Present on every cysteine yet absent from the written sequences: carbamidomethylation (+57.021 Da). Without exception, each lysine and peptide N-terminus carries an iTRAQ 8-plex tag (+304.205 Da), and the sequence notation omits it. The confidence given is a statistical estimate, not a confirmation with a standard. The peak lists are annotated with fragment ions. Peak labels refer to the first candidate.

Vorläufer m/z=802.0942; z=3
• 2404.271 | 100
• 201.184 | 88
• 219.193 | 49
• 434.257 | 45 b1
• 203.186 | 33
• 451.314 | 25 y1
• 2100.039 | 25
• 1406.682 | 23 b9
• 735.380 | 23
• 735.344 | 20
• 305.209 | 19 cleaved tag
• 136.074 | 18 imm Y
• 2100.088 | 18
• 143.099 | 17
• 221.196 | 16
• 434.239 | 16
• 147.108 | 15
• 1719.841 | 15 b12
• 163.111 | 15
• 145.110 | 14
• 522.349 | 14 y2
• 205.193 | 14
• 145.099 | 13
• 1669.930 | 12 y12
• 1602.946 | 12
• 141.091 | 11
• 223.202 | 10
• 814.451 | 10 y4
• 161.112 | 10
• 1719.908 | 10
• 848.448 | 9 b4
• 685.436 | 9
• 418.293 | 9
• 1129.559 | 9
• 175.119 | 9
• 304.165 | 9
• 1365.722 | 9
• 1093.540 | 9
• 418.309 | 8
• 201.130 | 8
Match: EWDITGREDAIEYAK
Estimated confidence: 99%
Modifications: only the fixed ones; Chemical formula: C93[13C]14H166N26[15N]2O34; Calculated mass: 2403.2532 Da; Error: +3.2 ppm; Matched intensity: 24%; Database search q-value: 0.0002; Residues the ladder does not order: W2-D3, T5-D9, A10-I11

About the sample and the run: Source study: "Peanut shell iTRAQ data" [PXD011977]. Taxonomy: Arachis hypogaea. Sample details: run type: fraction series; material: shell; extract: high-pH reversed-phase peptide fraction; itraq channels: mixed treatment conditions. The digestion used trypsin. Instrument for these spectra: TripleTOF 5600.